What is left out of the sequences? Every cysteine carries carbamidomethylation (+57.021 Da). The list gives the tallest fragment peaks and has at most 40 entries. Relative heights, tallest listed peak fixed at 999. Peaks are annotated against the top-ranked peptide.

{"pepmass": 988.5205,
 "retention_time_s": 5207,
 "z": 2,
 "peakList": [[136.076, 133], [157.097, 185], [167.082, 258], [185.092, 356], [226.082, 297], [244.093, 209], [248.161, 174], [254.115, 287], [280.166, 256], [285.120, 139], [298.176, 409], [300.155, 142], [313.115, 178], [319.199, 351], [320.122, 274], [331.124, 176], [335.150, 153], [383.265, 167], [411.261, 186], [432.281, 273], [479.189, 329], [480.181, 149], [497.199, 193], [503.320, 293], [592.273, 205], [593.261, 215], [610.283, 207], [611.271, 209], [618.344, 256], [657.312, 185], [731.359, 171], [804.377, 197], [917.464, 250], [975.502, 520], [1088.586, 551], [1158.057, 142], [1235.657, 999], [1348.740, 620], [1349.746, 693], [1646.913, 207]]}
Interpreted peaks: y2 at 248.161; y3 at 319.199; y4 at 432.281; y5 at 503.320; y6 at 618.344; y9 at 975.502; y10 at 1088.586; y11 at 1235.657; y12 at 1348.740; b2 at 244.093; b3 at 331.124; b2-18 at 226.082; b3-18 at 313.115; b5-18 at 497.199; b6-18 at 610.283; b6-17 at 611.271; internal-SP-28 at 157.097; internal-SP-18 at 167.082; internal-SP at 185.092; internal-PSI-18 at 280.166; internal-PSI at 298.176; internal-IDA at 300.155; internal-PSII at 411.261; y12 13C at 1349.746
Peptide matches:
1. ENSPSIIFIDEIDAIATK [0.99]
Modified residues: none | Elemental formula: C88H142N20O31 | Theoretical neutral mass: 1975.0150 Da | Error: +5.8 ppm | Intensity explained: 71% | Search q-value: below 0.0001 | Measured neutral mass: 1975.026 Da

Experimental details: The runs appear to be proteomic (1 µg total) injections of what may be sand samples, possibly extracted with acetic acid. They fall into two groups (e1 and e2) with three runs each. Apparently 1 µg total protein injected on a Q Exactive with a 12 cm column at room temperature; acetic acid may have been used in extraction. Protease for the digest: trypsin. The experiment used HCD for fragmentation.